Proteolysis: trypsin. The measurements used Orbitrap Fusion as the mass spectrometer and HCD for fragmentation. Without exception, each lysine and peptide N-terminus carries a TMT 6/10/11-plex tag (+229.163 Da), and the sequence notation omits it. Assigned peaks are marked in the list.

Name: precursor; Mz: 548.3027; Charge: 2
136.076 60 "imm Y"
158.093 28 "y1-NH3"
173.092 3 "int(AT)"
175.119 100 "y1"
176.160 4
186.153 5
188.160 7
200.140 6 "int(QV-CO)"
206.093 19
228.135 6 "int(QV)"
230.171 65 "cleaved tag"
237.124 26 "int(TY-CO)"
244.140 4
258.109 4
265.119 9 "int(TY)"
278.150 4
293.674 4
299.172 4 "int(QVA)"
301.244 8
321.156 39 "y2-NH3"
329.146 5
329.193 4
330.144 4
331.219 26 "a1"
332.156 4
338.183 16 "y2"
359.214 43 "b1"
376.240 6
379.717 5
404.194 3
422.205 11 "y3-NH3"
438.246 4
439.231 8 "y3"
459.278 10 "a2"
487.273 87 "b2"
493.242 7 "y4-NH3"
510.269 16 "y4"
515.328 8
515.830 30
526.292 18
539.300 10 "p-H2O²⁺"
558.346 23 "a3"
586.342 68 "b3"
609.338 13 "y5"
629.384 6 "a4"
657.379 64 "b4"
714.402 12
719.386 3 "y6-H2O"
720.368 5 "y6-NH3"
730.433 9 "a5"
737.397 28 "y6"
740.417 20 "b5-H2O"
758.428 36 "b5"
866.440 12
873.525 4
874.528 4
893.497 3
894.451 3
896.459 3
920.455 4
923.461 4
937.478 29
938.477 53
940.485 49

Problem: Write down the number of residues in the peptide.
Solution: Peptide length = 7 residues.

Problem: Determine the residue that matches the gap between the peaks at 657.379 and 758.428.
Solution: The spacing comes out at 101.049. That corresponds to threonine (T), residue mass 101.048.

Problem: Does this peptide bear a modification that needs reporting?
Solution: No, there is none to report.

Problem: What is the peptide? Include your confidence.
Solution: EQVATYR, probability 0.99

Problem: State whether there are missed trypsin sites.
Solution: None.

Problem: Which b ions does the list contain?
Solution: b1, b2, b3, b4 and b5.

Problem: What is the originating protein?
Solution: Pericardine (prc, Q9U617), residues 1448 to 1454.